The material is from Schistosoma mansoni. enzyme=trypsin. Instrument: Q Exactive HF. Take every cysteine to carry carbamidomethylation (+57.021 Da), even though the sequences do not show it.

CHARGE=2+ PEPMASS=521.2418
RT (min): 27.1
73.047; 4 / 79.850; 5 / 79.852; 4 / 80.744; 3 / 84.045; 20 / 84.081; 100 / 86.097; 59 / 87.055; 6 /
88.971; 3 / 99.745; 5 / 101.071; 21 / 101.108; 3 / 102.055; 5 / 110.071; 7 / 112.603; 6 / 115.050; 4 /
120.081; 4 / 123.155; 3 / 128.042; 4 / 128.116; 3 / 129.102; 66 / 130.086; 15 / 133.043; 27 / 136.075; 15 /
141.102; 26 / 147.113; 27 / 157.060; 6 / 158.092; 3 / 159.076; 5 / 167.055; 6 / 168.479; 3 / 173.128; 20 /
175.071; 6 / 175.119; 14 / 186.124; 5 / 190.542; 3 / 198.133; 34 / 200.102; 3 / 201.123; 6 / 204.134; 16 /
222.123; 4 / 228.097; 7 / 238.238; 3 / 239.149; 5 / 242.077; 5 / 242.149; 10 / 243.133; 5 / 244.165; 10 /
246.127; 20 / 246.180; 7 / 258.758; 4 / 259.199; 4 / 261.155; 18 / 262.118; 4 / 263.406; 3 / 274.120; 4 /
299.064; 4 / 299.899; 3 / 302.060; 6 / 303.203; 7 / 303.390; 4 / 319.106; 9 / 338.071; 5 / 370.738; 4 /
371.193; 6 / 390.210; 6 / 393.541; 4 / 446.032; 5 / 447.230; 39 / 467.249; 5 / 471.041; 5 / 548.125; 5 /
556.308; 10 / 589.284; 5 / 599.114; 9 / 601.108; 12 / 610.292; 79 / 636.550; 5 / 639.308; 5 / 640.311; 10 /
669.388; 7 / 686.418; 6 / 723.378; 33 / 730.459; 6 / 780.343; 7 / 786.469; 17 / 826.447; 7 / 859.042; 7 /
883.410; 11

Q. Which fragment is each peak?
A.
- 175.119: y1 +R
- 390.210: y4 +GAS
- 447.230: y5 +G
- 610.292: y6 +Y
- 723.378: y7 +L
- 883.410: y8 +C
- 159.076: b2 +SA
- 319.106: b3 +C
- 780.343: b8
- 158.092: y1-NH3
- 86.097: immonium L/I
- 133.043: immonium C(cam)
- 136.075: immonium Y

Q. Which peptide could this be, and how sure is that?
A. SACLYGGASR
How sure: confident

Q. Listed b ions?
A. b2, b3 and b8.

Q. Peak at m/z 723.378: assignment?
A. That's y7 at m/z 723.378, in other words the last 7 residues (LYGGASR), charge 1+.

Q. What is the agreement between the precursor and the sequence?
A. The m/z calculates to 521.2427, so the error is -1.8 ppm.